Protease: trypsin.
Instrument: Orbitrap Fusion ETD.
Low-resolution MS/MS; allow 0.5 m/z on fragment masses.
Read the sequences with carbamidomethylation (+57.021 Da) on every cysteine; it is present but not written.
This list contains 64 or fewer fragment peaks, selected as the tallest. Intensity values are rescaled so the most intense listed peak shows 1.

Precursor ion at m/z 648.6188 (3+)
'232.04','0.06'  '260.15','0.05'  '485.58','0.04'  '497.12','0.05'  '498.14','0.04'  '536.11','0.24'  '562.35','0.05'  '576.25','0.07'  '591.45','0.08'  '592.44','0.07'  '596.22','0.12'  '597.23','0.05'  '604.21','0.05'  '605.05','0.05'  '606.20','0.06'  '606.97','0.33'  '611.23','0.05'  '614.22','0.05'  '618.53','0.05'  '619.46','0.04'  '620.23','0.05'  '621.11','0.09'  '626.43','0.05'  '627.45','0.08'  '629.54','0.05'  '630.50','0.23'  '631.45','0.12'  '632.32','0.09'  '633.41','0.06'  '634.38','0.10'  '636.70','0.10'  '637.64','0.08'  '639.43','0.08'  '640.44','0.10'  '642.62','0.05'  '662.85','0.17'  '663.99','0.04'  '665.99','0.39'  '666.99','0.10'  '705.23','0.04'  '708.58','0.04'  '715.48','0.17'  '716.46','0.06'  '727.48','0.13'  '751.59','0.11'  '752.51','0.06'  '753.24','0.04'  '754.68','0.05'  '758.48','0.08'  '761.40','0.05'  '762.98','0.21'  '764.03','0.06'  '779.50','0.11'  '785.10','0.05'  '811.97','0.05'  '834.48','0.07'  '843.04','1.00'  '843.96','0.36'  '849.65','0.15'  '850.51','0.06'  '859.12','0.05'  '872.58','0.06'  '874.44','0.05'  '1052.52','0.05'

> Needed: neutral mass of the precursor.
From (m/z − 1.00728) × 3 we get 1942.835 Da.

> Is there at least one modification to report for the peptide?
No modifications to list.

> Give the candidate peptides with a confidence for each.
CVCAEGYRQEDGICVK
Match confidence: 99%
Could also be: n/a

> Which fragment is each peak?
576.25  y5
634.38  y10(2+)
662.85  y11(2+)
727.48  y12(2+)
762.98  y13(2+)
843.04  y14(2+)
260.15  b2
620.23  b5
627.45  b10(2+)
849.65  b14(2+)
232.04  a2

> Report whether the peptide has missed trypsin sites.
Number missed: 1, directly after R8.